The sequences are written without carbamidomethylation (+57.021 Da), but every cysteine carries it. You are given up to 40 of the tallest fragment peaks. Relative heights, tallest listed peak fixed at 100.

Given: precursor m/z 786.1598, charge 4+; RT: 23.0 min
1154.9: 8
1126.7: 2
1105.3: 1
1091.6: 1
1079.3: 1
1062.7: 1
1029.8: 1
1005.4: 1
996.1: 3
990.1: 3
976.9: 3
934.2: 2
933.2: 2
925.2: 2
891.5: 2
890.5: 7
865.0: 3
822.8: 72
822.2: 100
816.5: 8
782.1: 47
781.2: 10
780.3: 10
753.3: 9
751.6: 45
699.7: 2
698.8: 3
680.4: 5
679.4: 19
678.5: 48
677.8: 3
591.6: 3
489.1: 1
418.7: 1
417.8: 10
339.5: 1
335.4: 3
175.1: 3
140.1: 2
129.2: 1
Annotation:
175.1  y1
335.4  b6++
678.5  y6
679.4  y6 13C
751.6  b22+++
753.3  y22-H2O+++
822.2  b24+++
865.0  b17++
890.5  y8
891.5  y8 13C
976.9  b19++
996.1  y29+++
Shortlist:
1. RTAPSRPTSTVSGQTSNHSGNKPDPPPVLR - 90%
Mods: none; Molecular formula: C131H217N45O45; Matched intensity: 54%; Source protein: Ensconsin (Map7, O88735); Residues: 33-62; Neutral mass: 3140.610 Da; Residues the ladder does not order: T2-R6, P7-N17, H18-S19, G20-K22, P23-D24, P25-L29

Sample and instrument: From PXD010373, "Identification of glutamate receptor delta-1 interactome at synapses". In terms of species, the sample is from Mus musculus. The study maps proteins that bind the glutamate receptor delta-1 (GluD1) at developing synapses, to explain how it organises inhibitory synapses. GluD1 was immunoprecipitated from synaptic membrane fractions of postnatal day 15 mouse brains in three independent replicates, each compared with a control pull-down using total rabbit IgG. Experimental condition: strain: Swiss; material: brain synaptic membrane fraction; time: postnatal day 15; extract: immunoprecipitation, on-bead tryptic digest. The sample was digested using trypsin. Recorded with HCD fragmentation (instrument: Orbitrap Fusion Lumos). Fragments were measured at unit resolution, so match them within 0.5 m/z.